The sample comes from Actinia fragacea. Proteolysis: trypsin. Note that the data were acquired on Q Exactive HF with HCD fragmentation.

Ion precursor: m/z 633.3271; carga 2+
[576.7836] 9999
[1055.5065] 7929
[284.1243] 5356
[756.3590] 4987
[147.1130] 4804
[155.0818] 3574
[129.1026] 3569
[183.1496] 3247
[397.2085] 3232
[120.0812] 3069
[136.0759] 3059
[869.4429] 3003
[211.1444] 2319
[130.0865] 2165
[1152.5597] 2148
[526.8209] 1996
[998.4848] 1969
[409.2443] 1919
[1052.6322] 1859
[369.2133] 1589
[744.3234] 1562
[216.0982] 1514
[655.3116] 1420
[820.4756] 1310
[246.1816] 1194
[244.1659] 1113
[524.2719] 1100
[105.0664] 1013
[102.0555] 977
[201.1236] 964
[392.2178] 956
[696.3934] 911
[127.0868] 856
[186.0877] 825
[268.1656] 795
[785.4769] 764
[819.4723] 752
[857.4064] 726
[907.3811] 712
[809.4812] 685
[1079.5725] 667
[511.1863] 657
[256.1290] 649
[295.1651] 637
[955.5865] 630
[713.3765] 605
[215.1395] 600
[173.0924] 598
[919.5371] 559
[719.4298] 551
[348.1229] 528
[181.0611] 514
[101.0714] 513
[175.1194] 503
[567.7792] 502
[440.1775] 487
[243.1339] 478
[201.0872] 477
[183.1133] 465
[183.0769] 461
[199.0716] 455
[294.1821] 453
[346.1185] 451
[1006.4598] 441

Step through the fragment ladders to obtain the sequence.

The neutral mass calculated from the precursor m/z 633.3271 and charge 2+ is 1264.640 Da.

From a start of water plus a proton (19.018), the y ions read from the C-terminal end:
y1 147.1130: +128.0952 = K
y2 246.1816: +99.0686 = V
y3 409.2443: +163.0627 = Y
y4 524.2719: +115.0276 = D
y5 655.3116: +131.0397 = M
y6 756.3590: +101.0474 = T
y7 869.4429: +113.0839 = L/I
y8 998.4848: +129.0419 = E
y9 1055.5065: +57.0217 = G
y10 1152.5597: +97.0532 = P
Going from the last y ion to the whole peptide (MH+): 113.09 = L/I

Start at 1.007 (a proton) and follow the b series from the N-terminus:
b2 211.1444: +210.1371 = perhaps L/I + P (order unknown)
b3 268.1656: +57.0212 = G
b4 397.2085: +129.0429 = E
b ion 857.4064: +460.1979 = a stretch that the mass alone does not identify
From the end of the b ladder to the whole peptide (MH+, less water): 390.23 = a stretch that the mass alone does not identify

The peptide in the match is IPGEITMDYVK, at 1264.637 Da by calculation. Telling L from I takes more than these masses.

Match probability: 99%
Peaks accounted for: 102.0555 [imm E], 127.0868 [int PG-CO], 129.1026 [y(1)-H2O], 130.0865 [y(1)-NH3], 136.0759 [imm Y], 147.1130 [y(1)], 155.0818 [int PG], 183.1496 [a(2)], 211.1444 [b(2)], 215.1395 [int IT], 243.1339 [int EI], 246.1816 [y(2)], 268.1656 [b(3)], 284.1243 [int PGE], 348.1229 [int TMD], 369.2133 [a(4)], 392.2178 [y(3)-NH3], 397.2085 [b(4)], 409.2443 [y(3)], 511.1863 [int TMDY], 524.2719 [y(4)], 567.7792 [y(10)-H2O^2+], 576.7836 [y(10)^2+], 655.3116 [y(5)], 756.3590 [y(6)], 857.4064 [b(8)], 869.4429 [y(7)], 998.4848 [y(8)], 1055.5065 [y(9)], 1152.5597 [y(10)]